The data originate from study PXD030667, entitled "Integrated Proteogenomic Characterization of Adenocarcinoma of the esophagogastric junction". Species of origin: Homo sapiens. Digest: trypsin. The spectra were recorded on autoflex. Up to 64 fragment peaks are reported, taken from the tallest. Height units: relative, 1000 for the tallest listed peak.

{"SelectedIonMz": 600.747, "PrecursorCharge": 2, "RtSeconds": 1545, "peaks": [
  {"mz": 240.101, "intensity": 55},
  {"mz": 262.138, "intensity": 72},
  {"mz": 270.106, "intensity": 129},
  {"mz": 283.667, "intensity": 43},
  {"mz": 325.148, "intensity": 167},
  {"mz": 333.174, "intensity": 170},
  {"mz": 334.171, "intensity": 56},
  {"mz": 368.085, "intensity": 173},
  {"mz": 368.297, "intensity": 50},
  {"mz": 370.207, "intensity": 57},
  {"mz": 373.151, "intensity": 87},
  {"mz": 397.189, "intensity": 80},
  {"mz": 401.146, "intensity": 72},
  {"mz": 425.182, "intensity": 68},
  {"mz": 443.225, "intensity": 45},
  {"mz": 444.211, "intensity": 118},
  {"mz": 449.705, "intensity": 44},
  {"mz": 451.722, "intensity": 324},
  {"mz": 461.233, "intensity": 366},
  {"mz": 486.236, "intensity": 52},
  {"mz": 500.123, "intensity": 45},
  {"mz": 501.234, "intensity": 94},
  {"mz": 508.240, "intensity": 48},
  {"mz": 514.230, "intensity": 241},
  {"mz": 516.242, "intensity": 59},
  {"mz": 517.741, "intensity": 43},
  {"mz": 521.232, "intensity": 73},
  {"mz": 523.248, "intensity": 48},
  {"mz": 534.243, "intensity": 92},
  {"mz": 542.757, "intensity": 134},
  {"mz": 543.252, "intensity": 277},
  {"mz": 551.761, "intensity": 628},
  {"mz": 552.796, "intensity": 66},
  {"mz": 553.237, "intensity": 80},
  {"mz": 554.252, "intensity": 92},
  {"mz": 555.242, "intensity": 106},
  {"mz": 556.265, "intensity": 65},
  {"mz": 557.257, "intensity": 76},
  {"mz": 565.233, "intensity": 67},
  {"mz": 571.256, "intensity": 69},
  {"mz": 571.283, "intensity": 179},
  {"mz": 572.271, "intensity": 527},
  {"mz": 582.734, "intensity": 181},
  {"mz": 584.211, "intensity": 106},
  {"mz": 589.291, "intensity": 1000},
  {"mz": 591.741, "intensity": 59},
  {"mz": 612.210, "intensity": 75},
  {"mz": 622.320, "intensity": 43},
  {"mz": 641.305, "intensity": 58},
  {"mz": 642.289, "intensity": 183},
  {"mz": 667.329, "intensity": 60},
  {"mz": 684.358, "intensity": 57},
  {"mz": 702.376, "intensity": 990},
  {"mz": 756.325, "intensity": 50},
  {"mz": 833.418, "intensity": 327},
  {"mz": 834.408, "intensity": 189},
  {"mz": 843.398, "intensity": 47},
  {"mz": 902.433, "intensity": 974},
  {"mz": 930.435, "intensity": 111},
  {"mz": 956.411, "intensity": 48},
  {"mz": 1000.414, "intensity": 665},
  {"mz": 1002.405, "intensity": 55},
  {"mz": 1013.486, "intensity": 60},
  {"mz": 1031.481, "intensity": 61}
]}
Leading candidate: AES(ph)MLQQADK - near certain, 99%
Modifications: phosphorylation on S3; Elemental formula: C45H78N13O21PS; Calculated mass: 1199.4894 Da; Share of listed intensity explained: 72%; Bond coverage: 8 of 9; Source protein: Plastin-3 (PLS3, P13797); Position in protein: 337-346; Species: Homo sapiens; Neutral mass: 1199.479 Da; Residues the ladder does not order: D9-K10
Assignments: y2 = 262.138, y3 = 333.174, y4 = 461.233, y5 = 589.291, y6 = 702.376, y7 = 833.418, y8 = 1000.414, y9++ = 565.233, b3 = 368.085, b5 = 612.210, y4-H2O = 443.225, y4-NH3 = 444.211, y5-H2O = 571.283, y5-NH3 = 572.271, y6-H2O = 684.358, y8-H3PO4 = 902.433, y8-H3PO4++ = 451.722, y9-H3PO4 = 1031.481, y9-H3PO4++ = 516.242, b3-H3PO4 = 270.106, b4-H3PO4 = 401.146, b5-H3PO4 = 514.230, b6-H3PO4 = 642.289, b9-H3PO4 = 956.411, a5 = 584.211, parent-H3PO4++ = 551.761, parent-H2O++ = 591.741, int LQQ = 370.207